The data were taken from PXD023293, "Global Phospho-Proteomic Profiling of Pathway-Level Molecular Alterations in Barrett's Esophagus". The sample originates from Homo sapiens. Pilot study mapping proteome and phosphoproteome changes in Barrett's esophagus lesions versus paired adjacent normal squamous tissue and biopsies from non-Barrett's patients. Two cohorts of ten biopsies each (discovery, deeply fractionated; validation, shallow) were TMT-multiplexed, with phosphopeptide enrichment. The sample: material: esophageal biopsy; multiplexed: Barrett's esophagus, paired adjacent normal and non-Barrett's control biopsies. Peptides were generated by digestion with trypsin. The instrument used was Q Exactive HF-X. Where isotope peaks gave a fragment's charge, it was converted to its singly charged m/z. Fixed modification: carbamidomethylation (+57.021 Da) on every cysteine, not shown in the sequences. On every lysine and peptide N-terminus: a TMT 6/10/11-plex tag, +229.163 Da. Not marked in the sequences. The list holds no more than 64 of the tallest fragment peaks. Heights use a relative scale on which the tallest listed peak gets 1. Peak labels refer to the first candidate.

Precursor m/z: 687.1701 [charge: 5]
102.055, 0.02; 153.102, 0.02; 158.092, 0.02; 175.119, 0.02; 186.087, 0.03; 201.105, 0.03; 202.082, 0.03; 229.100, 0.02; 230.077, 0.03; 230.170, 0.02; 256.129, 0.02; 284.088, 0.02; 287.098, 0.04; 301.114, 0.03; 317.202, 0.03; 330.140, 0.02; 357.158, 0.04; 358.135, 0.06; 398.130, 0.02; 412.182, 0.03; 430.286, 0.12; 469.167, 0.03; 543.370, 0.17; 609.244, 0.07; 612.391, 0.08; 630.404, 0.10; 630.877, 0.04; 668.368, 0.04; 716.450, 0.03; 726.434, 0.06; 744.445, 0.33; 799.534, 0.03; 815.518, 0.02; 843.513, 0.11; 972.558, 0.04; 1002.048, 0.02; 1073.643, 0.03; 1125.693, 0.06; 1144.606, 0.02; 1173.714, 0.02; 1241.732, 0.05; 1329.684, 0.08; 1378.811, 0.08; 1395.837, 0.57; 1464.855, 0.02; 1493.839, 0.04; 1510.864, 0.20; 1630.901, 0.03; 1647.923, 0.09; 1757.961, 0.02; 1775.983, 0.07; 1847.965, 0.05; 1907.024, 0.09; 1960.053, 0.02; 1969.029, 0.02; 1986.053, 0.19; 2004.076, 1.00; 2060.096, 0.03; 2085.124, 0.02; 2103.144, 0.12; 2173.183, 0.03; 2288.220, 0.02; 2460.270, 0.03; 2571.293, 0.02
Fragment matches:
102.055 → E immonium
158.092 → y1-NH3+
175.119 → y1+
186.087 → internal NA
201.105 → internal PM-CO
202.082 → internal SN
229.100 → internal PM
230.077 → internal DN
230.170 → whole tag
287.098 → internal GDN
301.114 → internal DNA
317.202 → b1+
357.158 → internal PMQ
358.135 → internal GDNA
430.286 → b2+
543.370 → b3+
609.244 → internal PMQHN[+0.9840]
612.391 → b4-H2O+
630.404 → b4+
716.450 → a5+
726.434 → b5-H2O+
744.445 → b5+
799.534 → y5+
815.518 → a6+
843.513 → b6+
972.558 → b7+
1125.693 → y8+
1144.606 → b9+
1329.684 → b11+
1378.811 → y10-NH3+
1395.837 → y10+
1493.839 → y11-NH3+
1510.864 → y11+
1630.901 → y12-NH3+
1647.923 → y12+
1757.961 → y13-H2O+
1775.983 → y13+
1907.024 → y14+
1986.053 → y15-H2O+
2004.076 → y15+
2085.124 → y16-H2O+
2103.144 → y16+
2288.220 → y18+
2460.270 → y20+
2571.293 → y21-H2O+
Proposed peptide: SLLSNVEGDNAVPMQHN[+0.9840]NRPTQPLKGR - 90%; else SLLSNVEGDNAVPMQHNN[+0.9840]RPTQPLKGR - 10%
Modifications: deamidation on N17 | Formula: C140[13C]8H245N43[15N]2O46S | Calculated monoisotopic mass: 3430.8145 Da | Matched intensity: 89% | Bonds covered: 18 of 26 | From protein: Carbonic anhydrase 1 (CA1, P00915) | Position in protein: 229-255 | Taxon: Homo sapiens | Observed mass: 3430.814 Da